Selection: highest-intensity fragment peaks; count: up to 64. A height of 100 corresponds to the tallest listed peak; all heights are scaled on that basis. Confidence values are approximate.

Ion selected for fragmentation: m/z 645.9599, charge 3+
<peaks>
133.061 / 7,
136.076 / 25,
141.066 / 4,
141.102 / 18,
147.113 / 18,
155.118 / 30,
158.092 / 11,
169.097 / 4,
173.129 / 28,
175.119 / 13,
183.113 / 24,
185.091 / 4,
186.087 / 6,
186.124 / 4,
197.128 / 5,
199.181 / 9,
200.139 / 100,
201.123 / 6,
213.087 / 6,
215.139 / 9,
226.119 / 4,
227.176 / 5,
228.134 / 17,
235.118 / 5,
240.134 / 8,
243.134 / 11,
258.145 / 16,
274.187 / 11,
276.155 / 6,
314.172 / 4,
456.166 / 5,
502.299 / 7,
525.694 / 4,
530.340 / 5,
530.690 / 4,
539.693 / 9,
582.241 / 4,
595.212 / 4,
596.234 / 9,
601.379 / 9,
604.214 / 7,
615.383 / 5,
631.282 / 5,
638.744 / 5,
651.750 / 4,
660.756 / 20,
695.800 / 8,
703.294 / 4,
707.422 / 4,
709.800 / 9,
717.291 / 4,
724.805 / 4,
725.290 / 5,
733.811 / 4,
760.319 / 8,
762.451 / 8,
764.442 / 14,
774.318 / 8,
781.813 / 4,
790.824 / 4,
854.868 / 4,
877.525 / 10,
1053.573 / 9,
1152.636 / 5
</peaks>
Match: NILEAAFNTNYEEIEK + a calcium ion in place of two protons (+37.947 Da) (site open)
Est. probability: 25%
Marked peaks:
<peaks>
133.061 / 7 = ?,
136.076 / 25 = immonium Y,
141.066 / 4 = ?,
141.102 / 18 = ?,
147.113 / 18 = y1,
155.118 / 30 = ?,
158.092 / 11 = ?,
169.097 / 4 = ?,
173.129 / 28 = ?,
175.119 / 13 = ?,
183.113 / 24 = ?,
185.091 / 4 = ?,
186.087 / 6 = ?,
186.124 / 4 = ?,
197.128 / 5 = ?,
199.181 / 9 = ?,
200.139 / 100 = a2,
201.123 / 6 = ?,
213.087 / 6 = ?,
215.139 / 9 = ?,
226.119 / 4 = ?,
227.176 / 5 = ?,
228.134 / 17 = b2,
235.118 / 5 = ?,
240.134 / 8 = ?,
243.134 / 11 = ?,
258.145 / 16 = y2-H2O,
274.187 / 11 = ?,
276.155 / 6 = y2,
314.172 / 4 = ?,
456.166 / 5 = ?,
502.299 / 7 = ?,
525.694 / 4 = ?,
530.340 / 5 = ?,
530.690 / 4 = ?,
539.693 / 9 = ?,
582.241 / 4 = ?,
595.212 / 4 = ?,
596.234 / 9 = ?,
601.379 / 9 = ?,
604.214 / 7 = ?,
615.383 / 5 = ?,
631.282 / 5 = ?,
638.744 / 5 = ?,
651.750 / 4 = ?,
660.756 / 20 = ?,
695.800 / 8 = ?,
703.294 / 4 = ?,
707.422 / 4 = ?,
709.800 / 9 = ?,
717.291 / 4 = ?,
724.805 / 4 = ?,
725.290 / 5 = ?,
733.811 / 4 = ?,
760.319 / 8 = ?,
762.451 / 8 = ?,
764.442 / 14 = ?,
774.318 / 8 = ?,
781.813 / 4 = ?,
790.824 / 4 = ?,
854.868 / 4 = y14²⁺,
877.525 / 10 = ?,
1053.573 / 9 = ?,
1152.636 / 5 = ?
</peaks>

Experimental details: The peptides result from digestion with trypsin. Frag. method: HCD.